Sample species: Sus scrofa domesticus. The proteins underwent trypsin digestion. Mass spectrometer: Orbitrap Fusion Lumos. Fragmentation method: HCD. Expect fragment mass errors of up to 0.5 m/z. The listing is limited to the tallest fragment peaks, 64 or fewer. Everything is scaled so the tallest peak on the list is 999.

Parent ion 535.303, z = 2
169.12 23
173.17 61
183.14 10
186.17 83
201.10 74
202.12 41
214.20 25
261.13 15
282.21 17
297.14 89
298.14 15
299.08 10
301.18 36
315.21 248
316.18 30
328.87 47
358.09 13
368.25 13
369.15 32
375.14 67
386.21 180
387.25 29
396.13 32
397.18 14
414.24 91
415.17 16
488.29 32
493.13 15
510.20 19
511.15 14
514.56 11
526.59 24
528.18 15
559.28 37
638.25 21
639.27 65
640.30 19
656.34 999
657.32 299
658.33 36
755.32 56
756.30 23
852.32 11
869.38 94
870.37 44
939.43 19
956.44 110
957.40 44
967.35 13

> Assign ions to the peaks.
173.17	a(2)
201.10	b(2)
261.13	y(2)
297.14	b(3)-H2O
315.21	b(3)
328.87	y(6)^2+
375.14	y(3)
386.21	a(4)
396.13	b(4)-H2O
414.24	b(4)
415.17	b(4) M+1
488.29	y(4)
559.28	y(5)
638.25	y(6)-H2O
639.27	y(6)-NH3
640.30	y(6)-NH3 M+1
656.34	y(6)
657.32	y(6) M+1
755.32	y(7)
756.30	y(7) M+1
869.38	y(8)
870.37	y(8) M+1
956.44	y(9)
957.40	y(9) M+1

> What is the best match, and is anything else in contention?
ISNVPAINNK
Certainty: near certain

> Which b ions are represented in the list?
b2, b3 and b4.

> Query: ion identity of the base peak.
Identity of m/z 656.34: y(6) - the last 6 residues (PAINNK), charge 1+.